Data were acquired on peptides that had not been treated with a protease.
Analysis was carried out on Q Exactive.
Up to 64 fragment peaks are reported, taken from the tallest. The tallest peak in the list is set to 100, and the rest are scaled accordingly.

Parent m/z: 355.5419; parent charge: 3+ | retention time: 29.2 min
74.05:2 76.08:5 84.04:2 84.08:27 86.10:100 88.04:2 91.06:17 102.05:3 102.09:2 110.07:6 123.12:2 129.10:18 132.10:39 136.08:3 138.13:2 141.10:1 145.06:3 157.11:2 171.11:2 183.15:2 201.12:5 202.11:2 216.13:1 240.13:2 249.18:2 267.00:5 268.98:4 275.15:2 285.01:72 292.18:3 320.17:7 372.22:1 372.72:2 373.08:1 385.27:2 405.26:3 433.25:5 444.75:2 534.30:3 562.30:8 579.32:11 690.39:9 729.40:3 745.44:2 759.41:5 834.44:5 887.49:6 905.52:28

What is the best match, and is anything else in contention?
{"RYLEKSGVL": "99%"}

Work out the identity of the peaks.
| m/z | ion |
|---|---|
| 132.10 | y_1 |
| 745.44 | y_7 |
| 320.17 | b_2 |
| 433.25 | b_3 |
| 562.30 | b_4 |
| 690.39 | b_5 |
| 834.44 | b_7 |
| 759.41 | b_6-H2O |
| 292.18 | a_2 |
| 405.26 | a_3 |
| 534.30 | a_4 |
| 145.06 | int SG |
| 216.13 | int KS |
| 372.22 | int KSGV |
| 84.04 | imm. E-H2O |
| 84.08 | imm. K-NH3 |
| 86.10 | imm. L/I |
| 102.05 | imm. E |
| 136.08 | imm. Y |

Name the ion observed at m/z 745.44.
Ion: y_7. m/z: 745.44. Corresponds to the last 7 residues (LEKSGVL), charge 1+.